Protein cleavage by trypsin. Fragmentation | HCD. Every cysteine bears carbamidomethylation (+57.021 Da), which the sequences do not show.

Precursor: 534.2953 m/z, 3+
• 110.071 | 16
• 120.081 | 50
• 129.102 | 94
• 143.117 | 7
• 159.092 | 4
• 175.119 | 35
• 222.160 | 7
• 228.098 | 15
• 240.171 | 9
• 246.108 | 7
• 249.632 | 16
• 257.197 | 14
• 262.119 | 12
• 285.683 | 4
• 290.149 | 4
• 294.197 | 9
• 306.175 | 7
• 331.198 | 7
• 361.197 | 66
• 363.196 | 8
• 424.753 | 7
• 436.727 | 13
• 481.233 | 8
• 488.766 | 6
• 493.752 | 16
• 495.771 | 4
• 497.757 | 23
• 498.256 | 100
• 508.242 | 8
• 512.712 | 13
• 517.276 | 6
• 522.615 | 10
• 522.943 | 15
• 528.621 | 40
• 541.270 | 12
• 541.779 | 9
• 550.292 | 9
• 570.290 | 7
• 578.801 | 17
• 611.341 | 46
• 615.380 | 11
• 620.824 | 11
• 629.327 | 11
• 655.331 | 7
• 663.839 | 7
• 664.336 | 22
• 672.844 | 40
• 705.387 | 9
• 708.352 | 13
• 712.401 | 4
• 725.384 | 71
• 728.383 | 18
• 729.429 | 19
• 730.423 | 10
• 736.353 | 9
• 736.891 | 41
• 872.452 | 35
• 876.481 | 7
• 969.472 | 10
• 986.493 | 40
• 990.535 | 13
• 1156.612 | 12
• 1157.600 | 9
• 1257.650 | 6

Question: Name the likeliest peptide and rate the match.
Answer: KKSTGLNFNLHWR (confidence 99%)

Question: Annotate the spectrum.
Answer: y3+ at 498.256 | b2++ at 129.102 | y5+ at 725.384 | y2+ at 361.197 | immonium F at 120.081 | y4+ at 611.341 | y12++ at 736.891 | y11++ at 672.844 | y7+ at 986.493 | prec-NH3+++ at 528.621 | y6+ at 872.452 | y1+ at 175.119 | y11-NH3++ at 664.336 | b7+ at 729.429 | y12-NH3++ at 728.383 | y9++ at 578.801 | immonium H at 110.071 | y7++ at 493.752 | y3++ at 249.632 | internal STG-H2O at 228.098 | b2+ at 257.197 | y5-NH3+ at 708.352 | y6++ at 436.727 | b9+ at 990.535 | internal NF at 262.119 | y10++ at 629.327 | b6+ at 615.380 | y7-NH3+ at 969.472 | b2-NH3+ at 240.171 | y8-NH3++ at 541.779 | y8++ at 550.292 | y3-NH3+ at 481.233 | y5++ at 363.196 | internal STG at 246.108 | y4++ at 306.175 | y11-H2O++ at 663.839 | y9-NH3++ at 570.290 | y10+ at 1257.650 | immonium W at 159.092 | b9++ at 495.771 | b7-NH3+ at 712.401

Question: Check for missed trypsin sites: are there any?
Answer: The count is 2, after K1 and K2.

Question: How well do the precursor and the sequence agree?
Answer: Against the calculated m/z of 534.2951, the error is +0.4 ppm.

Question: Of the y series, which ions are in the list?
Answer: y1, y2, y3, y4, y5, y6, y7, y8, y9, y10, y11 and y12.